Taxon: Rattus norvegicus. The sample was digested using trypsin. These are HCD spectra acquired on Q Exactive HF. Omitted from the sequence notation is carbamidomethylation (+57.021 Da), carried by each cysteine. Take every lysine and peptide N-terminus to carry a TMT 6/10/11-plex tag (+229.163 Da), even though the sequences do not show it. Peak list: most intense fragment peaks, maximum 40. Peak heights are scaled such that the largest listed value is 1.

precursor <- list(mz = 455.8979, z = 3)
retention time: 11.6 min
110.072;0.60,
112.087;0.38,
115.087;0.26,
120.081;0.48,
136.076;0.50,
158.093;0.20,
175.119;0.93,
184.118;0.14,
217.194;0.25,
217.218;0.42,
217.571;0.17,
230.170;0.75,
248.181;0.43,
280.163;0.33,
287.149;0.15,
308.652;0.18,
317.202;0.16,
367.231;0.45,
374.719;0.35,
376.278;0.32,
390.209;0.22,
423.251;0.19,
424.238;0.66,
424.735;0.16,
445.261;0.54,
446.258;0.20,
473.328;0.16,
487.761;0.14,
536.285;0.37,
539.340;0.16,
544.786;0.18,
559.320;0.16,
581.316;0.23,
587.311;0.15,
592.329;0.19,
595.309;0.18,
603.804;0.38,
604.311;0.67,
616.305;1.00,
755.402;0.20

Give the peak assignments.
y1 +R = 175.119, y4 +PTY = 536.285, b1 +H = 367.231, b1 2+ = 184.118, b3 +GY = 587.311, y1-NH3 = 158.093, a3 = 559.320, Imm-H = 110.072, Imm-R-NH3 = 112.087, Imm-Y = 136.076, whole tag = 230.170

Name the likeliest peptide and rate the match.
HGYENPTYR
Conf.: 0.99

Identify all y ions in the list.
y1 and y4.

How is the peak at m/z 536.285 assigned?
mz=536.285; ion=y4; description=the last 4 residues (PTYR), charge 1+

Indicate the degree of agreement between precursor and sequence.
A theoretical m/z of 455.8965 puts the error at +3.1 ppm.